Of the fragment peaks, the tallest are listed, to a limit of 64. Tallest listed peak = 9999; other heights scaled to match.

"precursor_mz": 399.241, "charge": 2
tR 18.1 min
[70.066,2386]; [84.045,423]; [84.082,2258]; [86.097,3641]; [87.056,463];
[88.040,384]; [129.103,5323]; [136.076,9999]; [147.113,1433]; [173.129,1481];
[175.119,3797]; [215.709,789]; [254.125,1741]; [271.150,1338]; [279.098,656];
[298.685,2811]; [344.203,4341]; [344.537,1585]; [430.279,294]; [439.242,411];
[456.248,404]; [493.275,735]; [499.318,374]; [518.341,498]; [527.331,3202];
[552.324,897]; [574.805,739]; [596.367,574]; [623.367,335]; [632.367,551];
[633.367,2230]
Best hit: NRPAIAR
How sure: almost certain
Modified residues: none
Theoretical neutral mass: 796.4668 Da
Cleavages seen: 5 of 6
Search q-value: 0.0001
Order not shown by the fragments: N1-R2
Assignments: 70.066 (immonium P); 86.097 (immonium L/I); 87.056 (a(1)); 175.119 (y(1)); 254.125 (b(2)-NH3); 271.150 (b(2)); 430.279 (y(4)); 439.242 (b(4)); 527.331 (y(5)); 552.324 (b(5)); 623.367 (b(6))

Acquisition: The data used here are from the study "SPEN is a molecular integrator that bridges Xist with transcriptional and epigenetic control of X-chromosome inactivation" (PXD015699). Source species: Mus musculus. Conditions of this sample: material: nuclear extract; extract: GFP-trap immunoprecipitate. The digestion used trypsin. Mass spectrometer: Q Exactive HF-X. Fragmentation method: HCD.